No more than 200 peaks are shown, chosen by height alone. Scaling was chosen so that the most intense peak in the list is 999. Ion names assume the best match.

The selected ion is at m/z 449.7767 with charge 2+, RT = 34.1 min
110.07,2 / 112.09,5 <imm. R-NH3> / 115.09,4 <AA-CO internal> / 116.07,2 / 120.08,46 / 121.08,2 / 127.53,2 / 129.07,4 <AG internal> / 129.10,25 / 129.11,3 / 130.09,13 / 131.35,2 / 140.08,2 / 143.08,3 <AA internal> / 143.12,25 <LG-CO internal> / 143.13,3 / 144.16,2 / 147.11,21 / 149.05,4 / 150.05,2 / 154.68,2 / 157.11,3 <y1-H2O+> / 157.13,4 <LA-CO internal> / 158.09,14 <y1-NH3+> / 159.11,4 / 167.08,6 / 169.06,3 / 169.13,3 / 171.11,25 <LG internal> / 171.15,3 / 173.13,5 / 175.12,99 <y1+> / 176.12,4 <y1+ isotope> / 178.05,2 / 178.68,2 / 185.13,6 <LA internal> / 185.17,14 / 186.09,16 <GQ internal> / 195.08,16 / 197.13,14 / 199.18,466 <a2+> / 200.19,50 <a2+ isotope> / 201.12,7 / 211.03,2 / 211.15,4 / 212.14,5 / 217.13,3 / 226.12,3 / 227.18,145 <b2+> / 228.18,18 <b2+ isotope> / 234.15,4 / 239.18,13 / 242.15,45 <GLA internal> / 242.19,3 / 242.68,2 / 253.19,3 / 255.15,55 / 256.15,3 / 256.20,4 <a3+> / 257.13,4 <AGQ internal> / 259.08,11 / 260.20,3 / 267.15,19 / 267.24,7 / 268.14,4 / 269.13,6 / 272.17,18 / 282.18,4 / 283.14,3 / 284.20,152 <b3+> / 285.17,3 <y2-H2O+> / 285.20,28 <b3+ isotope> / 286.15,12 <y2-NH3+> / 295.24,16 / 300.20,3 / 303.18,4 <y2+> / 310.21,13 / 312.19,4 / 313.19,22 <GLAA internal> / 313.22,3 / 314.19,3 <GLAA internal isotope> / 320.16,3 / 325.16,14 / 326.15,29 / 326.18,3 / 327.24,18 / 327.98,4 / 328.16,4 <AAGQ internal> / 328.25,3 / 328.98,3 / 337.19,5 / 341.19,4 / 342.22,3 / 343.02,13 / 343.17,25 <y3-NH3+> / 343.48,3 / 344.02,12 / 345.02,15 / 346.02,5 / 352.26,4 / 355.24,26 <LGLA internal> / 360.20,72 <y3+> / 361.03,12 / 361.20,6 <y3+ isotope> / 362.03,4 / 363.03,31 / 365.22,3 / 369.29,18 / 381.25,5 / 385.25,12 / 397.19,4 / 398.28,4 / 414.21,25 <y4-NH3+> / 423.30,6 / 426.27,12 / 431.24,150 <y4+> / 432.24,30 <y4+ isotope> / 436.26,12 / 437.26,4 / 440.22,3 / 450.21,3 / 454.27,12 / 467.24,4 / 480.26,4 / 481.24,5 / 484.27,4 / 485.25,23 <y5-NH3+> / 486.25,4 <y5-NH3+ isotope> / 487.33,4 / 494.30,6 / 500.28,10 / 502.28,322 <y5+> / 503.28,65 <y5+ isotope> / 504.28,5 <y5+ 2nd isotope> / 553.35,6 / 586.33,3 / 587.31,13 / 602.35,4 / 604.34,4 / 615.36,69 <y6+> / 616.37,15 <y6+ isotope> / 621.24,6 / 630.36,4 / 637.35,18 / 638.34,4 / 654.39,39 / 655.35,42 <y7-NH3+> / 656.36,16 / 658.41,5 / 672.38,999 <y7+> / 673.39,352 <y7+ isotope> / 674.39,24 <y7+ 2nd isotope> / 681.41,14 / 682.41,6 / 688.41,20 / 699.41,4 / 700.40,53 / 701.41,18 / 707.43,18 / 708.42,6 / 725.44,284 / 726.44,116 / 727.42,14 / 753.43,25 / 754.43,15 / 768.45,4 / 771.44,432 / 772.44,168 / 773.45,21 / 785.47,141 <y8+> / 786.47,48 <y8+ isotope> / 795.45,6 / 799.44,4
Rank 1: ILGLAAGQR
Confidence: good, 90%
Next best: none
Mods: none; Calculated mass: 897.5396 Da; Protein: Kinesin-like protein KIF22 (KIF22, Q14807); Residues: 653-661; Taxon: Homo sapiens

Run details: Material from Homo sapiens was analysed. Fragmentation type: HCD.